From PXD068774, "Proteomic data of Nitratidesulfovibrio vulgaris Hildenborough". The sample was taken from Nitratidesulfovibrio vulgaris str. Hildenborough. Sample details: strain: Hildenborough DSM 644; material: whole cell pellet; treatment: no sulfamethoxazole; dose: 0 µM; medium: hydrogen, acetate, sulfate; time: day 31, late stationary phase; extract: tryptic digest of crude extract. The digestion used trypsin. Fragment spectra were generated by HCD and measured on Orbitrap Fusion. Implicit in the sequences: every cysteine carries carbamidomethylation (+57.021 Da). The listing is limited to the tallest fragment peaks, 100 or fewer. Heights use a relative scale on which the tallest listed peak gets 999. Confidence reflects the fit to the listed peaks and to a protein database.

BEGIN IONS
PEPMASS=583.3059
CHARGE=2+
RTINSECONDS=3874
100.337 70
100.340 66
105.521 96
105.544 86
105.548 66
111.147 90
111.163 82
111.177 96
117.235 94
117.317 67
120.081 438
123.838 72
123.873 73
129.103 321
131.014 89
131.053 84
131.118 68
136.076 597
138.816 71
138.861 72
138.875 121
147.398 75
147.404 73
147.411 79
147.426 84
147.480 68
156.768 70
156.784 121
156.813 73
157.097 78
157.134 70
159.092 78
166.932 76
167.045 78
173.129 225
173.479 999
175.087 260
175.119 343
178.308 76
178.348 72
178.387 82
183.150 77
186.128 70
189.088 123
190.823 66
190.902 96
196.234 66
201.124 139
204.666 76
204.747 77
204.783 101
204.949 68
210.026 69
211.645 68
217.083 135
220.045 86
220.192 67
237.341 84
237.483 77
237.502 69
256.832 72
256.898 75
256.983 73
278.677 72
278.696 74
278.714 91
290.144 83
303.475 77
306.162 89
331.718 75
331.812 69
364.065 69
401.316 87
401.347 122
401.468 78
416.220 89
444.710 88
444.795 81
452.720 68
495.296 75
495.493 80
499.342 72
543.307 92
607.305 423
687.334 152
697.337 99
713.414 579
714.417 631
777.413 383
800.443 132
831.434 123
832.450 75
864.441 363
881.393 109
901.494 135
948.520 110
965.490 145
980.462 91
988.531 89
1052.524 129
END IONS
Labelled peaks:
- 175.119: y1 +R
- 607.305: y4 +WM[+15.9949]V
- 777.413: y6 +GL
- 864.441: y7 +S
- 965.490: y8 +T
- 1052.524: y9 +S
- 201.124: b2 +LS
- 543.307: y4-64
- 713.414: y6-64
- 800.443: y7-64
- 901.494: y8-64
- 988.531: y9-64
- 173.129: a2
- 159.092: imm(W)
Candidate peptides:
1. LSTSGLWM[+15.9949]VR | 98%
Formula: C51H84N14O15S
Matched intensity: 25%
Bond coverage: 6 of 9
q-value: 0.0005
Protein's organism: Nitratidesulfovibrio vulgaris
Neutral mass: 1164.597 Da
Residues the ladder does not order: G5-L6, W7-V9